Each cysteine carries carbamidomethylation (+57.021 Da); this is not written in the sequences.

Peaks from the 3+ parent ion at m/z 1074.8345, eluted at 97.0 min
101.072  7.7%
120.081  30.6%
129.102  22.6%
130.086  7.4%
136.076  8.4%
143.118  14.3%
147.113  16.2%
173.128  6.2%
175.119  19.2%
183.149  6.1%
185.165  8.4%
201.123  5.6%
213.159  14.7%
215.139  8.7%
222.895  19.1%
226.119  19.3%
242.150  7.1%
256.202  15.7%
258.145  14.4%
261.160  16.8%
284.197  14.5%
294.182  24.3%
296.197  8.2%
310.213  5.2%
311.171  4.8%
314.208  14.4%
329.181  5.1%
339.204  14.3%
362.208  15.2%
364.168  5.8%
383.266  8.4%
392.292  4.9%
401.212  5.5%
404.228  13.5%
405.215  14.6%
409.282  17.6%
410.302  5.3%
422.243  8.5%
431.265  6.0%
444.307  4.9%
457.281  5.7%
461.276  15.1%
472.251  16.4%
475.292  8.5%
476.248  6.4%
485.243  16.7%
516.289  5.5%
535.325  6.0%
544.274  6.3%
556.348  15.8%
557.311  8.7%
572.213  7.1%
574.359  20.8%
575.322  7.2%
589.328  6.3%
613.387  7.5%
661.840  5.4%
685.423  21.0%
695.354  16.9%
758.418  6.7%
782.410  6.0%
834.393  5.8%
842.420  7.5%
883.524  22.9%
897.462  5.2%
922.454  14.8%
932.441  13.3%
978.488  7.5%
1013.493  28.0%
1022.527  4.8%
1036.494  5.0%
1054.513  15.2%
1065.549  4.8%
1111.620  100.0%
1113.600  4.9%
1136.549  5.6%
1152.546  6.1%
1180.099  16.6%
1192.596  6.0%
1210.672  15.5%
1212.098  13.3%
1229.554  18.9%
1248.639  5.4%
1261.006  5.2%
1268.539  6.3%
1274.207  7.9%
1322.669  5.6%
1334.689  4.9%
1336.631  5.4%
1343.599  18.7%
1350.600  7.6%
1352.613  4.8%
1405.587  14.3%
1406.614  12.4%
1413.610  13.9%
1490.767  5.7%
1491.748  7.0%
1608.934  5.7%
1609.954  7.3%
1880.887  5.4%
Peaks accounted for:
y1 +K: 147.113
y2 +F: 294.182
y3 +Q: 422.243
y4 +I: 535.325
y5 +C: 695.354
y6 +F: 842.420
y8 +GN: 1013.493
y10 +SE: 1229.554
y11 +N: 1343.599
y21++: 1268.539
b2 +VI: 213.159
b3 +T: 314.208
b5 +LF: 574.359
y1-H2O: 129.102
y1-NH3: 130.086
y3-H2O: 404.228
y3-NH3: 405.215
b3-H2O: 296.197
b4-H2O: 409.282
b5-H2O: 556.348
a2: 185.165
int. LPQ: 339.204
int. TLF: 362.208
int. ITLF: 475.292
int. PQCGE: 572.213
Imm-Q: 101.072
Imm-F: 120.081
Peptide call: VITLFLPQCGECTSCLNSEGNFCIQFK, probability 99%
Mods: only the fixed ones
Calculated mass: 3221.4654 Da
Backbone bonds with an ion: 13 of 26
Protein: Alcohol dehydrogenase 6 (ADH6, P28332)
Protein positions: 91-117

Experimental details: Organism(s): Homo sapiens. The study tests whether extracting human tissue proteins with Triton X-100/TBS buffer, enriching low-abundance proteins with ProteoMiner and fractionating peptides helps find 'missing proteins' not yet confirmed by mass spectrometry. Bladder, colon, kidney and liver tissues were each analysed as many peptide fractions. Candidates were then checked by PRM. The sample: material: liver tissue; method: LC-MS/MS, Q Exactive HF. Proteins were digested with trypsin. Fragmentation technique: HCD.